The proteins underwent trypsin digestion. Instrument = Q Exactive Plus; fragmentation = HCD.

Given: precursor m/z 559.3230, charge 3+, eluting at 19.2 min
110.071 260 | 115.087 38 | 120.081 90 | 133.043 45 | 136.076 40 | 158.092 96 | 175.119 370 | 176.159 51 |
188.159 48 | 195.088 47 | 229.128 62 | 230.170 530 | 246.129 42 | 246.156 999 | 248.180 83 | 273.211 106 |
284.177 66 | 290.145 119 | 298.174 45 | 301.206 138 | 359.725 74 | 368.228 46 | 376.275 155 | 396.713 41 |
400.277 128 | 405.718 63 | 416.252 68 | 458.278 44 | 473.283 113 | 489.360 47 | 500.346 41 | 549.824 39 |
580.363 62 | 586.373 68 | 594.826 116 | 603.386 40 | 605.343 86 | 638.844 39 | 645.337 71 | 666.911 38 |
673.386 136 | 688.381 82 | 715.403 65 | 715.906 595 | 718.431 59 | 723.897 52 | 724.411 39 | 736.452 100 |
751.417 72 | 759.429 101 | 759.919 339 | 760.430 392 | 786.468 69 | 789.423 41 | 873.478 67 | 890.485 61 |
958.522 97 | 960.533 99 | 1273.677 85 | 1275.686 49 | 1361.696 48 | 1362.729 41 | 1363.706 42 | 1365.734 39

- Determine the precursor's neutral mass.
  Evaluating 3 × (m/z − 1.00728) gives 1674.947 Da.

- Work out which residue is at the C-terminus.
  Arginine, symbol R.

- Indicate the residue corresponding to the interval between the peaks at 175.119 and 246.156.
  Gap: 71.037 | Match: alanine (A) | Residue mass: 71.037

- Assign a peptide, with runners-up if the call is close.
  [TMT6plex]-AVC[Carbamidomethyl]LIGDK[TMT6plex]DAR (99%)

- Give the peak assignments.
  y1+ = 175.119 | y2+ = 246.156 | y4+ = 718.431 | y4++ = 359.725 | y6+ = 890.485 | y9++ = 638.844 | y10++ = 688.381 | b1+ = 301.206 | b2+ = 400.277 | b4+ = 673.386 | b5+ = 786.468 | b7+ = 958.522 | b9++ = 715.906 | b10++ = 751.417 | y1-NH3+ = 158.092 | y2-NH3+ = 229.128 | y8-H2O++ = 549.824 | a1+ = 273.211 | internal-GDK[TMT6plex]D = 645.337 | immonium C(cam) = 133.043 | whole tag = 230.170

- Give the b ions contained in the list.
  b1, b2, b4, b5, b7, b9 and b10.

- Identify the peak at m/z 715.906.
  It is b9++ at m/z 715.906: the first 9 residues (AVCLIGDKD), charge 2+.

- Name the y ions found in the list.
  y1, y2, y4, y6, y9 and y10.

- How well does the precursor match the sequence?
  The error is -1.3 ppm relative to the theoretical m/z of 559.3237.